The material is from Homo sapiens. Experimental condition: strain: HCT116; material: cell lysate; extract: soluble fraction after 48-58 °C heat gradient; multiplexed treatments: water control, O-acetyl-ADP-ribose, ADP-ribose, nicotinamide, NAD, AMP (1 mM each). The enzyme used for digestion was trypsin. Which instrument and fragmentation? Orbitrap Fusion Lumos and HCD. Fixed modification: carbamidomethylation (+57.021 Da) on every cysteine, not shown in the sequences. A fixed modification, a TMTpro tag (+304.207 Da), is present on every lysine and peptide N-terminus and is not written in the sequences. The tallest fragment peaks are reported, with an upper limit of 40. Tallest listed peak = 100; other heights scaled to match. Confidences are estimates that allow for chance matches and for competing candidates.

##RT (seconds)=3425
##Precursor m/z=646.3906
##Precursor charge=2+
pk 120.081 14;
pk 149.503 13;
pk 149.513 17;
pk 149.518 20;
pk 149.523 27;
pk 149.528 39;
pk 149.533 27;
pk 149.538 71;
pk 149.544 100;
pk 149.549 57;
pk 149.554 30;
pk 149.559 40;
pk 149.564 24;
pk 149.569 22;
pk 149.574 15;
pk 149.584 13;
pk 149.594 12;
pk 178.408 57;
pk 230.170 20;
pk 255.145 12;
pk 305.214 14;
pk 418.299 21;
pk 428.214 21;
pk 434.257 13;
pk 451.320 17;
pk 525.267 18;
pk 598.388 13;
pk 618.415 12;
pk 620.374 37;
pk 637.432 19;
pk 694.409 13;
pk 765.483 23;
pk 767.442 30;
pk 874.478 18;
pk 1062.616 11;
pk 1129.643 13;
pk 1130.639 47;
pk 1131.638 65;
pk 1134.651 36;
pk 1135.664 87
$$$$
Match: LSLFPASPR
Estimated probability: 0.90
Elemental formula: C54[13C]7H99N13[15N]2O15; Monoisotopic mass: 1290.7621 Da; Error: +3.5 ppm; Explained intensity: 10%; Cleavages seen: 3 of 8; Protein match: Pleckstrin homology-like domain family A member 2 (PHLDA2, Q53GA4); Organism: Homo sapiens; Observed mass: 1290.767 Da
Ions assigned: {"imm. F": 120.081, "y2-NH3": 255.145, "whole tag": 305.214, "b1": 418.299, "b3": 618.415, "b4": 765.483, "y8": 874.478}